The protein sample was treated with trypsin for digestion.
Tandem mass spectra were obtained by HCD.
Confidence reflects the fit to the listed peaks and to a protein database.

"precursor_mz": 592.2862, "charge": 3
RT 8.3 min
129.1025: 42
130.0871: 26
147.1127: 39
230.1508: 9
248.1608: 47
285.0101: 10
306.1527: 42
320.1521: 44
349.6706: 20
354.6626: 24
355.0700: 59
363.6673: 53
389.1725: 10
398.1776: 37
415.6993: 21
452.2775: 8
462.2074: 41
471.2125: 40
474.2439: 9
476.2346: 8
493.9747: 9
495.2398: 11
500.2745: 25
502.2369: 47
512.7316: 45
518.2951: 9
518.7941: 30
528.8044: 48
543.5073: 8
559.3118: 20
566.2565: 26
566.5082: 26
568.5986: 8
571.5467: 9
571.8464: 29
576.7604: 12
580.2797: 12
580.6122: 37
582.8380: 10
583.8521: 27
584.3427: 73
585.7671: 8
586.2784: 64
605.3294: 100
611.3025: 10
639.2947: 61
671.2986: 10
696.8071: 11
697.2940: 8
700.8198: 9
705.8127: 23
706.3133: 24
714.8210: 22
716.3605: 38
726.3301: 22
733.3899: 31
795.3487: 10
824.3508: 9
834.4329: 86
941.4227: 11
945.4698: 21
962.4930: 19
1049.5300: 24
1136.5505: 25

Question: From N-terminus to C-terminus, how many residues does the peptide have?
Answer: 18 residues.

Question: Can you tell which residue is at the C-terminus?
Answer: Lysine, K.

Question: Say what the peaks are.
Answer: 147.11 [y1 +K]; 248.16 [y2 +T]; 605.33 [y7]; 733.39 [y8 +Q]; 834.43 [y9 +T]; 962.49 [y10 +Q]; 1049.53 [y11 +S]; 1136.55 [y12 +S]; 502.24 [b5]; 639.29 [b6 +H]; 320.15 [b6²⁺]; 726.33 [b7 +S]; 363.67 [b7²⁺]; 941.42 [b9 +SQ]; 471.21 [b9²⁺]; 585.77 [b11²⁺ +TQ]; 671.30 [b14²⁺ +GGG]; 714.82 [b15²⁺ +S]; 129.10 [y1-H2O]; 130.09 [y1-NH3]; 230.15 [y2-H2O]; 716.36 [y8-NH3]; 945.47 [y10-NH3]; 398.18 [b4-NH3]; 354.66 [b7-H2O²⁺]; 795.35 [b8-H2O]; 462.21 [b9-H2O²⁺]; 512.73 [b10-H2O²⁺]; 576.76 [b11-H2O²⁺]; 705.81 [b15-H2O²⁺]; 474.24 [a5]; 611.30 [a6]; 586.28 [prec-H2O³⁺]; 706.31 [b15-H2O²⁺ 13C]

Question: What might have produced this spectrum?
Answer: [Carbamyl]-GRASSHSSQTQGGGSVTK - very strong, 99%

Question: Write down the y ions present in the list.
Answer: y1, y2, y7, y8, y9, y10, y11 and y12.

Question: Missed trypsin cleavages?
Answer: Missed cleavage count: 1; located after R2.